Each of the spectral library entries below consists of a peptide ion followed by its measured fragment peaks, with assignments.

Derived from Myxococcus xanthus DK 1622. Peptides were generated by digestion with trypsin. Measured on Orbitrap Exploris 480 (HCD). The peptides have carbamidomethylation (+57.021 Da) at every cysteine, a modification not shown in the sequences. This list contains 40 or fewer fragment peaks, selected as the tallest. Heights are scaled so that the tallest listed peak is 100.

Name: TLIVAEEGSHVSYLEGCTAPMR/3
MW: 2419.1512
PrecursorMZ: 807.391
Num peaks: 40
283.202 7
328.223 75 b3
386.189 8 y3-NH3
403.212 50 y3
426.161 16
427.291 12 b4
474.249 19 y4
575.299 23 y5
603.315 7 b12-H2O²⁺
611.244 8
710.311 21
735.325 18 y6
760.851 11 y13²⁺
792.349 76 y7
809.378 12
832.881 12 y15²⁺
888.402 8 y16-H2O²⁺
897.405 18 y16²⁺
921.391 57 y8
952.915 10 y17-H2O²⁺
961.925 23 y17²⁺
988.438 8 y18-H2O²⁺
997.442 97 y18²⁺
1034.478 26 y9
1037.970 10 y19-H2O²⁺
1046.980 100 y19²⁺
1059.519 76
1103.525 73 y20²⁺
1136.594 7 b11
1172.581 16
1197.539 19 y10
1205.610 8 b12-H2O
1223.627 12 b12
1284.571 55 y11
1301.616 8
1358.667 14
1368.671 7 b13-H2O
1383.650 20 y12
1386.676 16
1520.681 7
Confidence: 99%